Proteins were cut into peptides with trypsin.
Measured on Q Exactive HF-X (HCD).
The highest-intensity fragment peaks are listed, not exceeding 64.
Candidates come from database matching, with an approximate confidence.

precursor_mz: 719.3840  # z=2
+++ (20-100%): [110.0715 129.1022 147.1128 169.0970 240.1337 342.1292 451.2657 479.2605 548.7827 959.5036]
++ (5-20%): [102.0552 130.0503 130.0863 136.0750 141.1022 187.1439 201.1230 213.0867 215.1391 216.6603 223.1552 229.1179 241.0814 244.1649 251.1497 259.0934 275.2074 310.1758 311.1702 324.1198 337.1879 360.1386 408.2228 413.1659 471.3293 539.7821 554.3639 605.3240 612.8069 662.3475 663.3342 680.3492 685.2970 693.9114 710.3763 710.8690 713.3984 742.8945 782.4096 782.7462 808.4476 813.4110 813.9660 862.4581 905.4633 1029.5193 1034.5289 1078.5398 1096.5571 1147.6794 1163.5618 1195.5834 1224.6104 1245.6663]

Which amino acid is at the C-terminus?
Residue: lysine (K).

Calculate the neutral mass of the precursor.
The neutral mass is 1436.753 Da, from (m/z − 1.00728) × 2.

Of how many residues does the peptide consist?
Number of residues: 12.

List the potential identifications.
DLLHPSLEEEKK
Confidence in the match: confident, 99%

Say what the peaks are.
{"y1": 147.11, "y2": 275.21, "y5": 662.35, "y7": 862.46, "y8": 959.50, "y9": 1096.56, "y9++": 548.78, "y10++": 605.32, "b2": 229.12, "b4": 479.26, "b6": 663.33, "b8": 905.46, "b9": 1034.53, "b10": 1163.56, "y1-H2O": 129.10, "y1-NH3": 130.09, "y9-H2O": 1078.54, "y9-H2O++": 539.78, "a2": 201.12, "a4": 451.27, "p-H2O++": 710.38, "p-NH3++": 710.87, "int. LH-CO": 223.16, "int. EE-H2O": 241.08, "int. LH": 251.15, "int. EE": 259.09, "imm. E": 102.06, "imm. H": 110.07}

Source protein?
Small ribosomal subunit protein eS27-like (Rps27l, Q6ZWY3), residues 6 to 17.

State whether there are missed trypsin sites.
1 (after K11).